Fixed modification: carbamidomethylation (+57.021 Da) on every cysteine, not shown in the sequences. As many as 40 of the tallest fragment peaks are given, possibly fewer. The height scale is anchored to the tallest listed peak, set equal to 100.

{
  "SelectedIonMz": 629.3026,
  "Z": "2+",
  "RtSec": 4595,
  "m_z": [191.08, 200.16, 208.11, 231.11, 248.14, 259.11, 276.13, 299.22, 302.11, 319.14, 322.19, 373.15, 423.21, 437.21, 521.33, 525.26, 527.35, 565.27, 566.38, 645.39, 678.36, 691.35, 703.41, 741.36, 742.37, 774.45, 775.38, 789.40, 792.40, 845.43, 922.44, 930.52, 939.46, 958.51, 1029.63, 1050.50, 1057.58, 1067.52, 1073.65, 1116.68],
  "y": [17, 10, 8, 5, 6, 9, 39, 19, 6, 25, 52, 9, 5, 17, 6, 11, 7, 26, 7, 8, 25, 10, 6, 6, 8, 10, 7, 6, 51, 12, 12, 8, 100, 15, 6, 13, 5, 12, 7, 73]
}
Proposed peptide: (+43.01)-FQFNLQDFR 99%
Mods: carbamylation on the N-terminus | Elemental formula: C58H80N16O16 | Calculated mass: 1256.5938 Da | Mass error: -2.5 ppm | Intensity explained: 60% | Backbone bonds with an ion: 7 of 8 | From protein: Serine/threonine-protein kinase N2 (PKN2, Q16513) | Taxon: Homo sapiens
Fragment annotation:
  191.08 b1
  248.14 QF-CO internal
  276.13 QF internal
  302.11 b2-NH3
  319.14 b2
  322.19 y2
  437.21 y3
  525.26 y8-H2O^2
  565.27 y4
  678.36 y5
  792.40 y6
  922.44 y7-NH3
  939.46 y7
  1050.50 y8-NH3
  1067.52 y8

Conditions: The analysed material came from Homo sapiens. The sample: strain: BT-474; material: cultured breast cancer cells; extract: full proteome, hydrophilic strong anion exchange fractionation; fraction: 10. Proteins were digested with trypsin. Fragmented by HCD.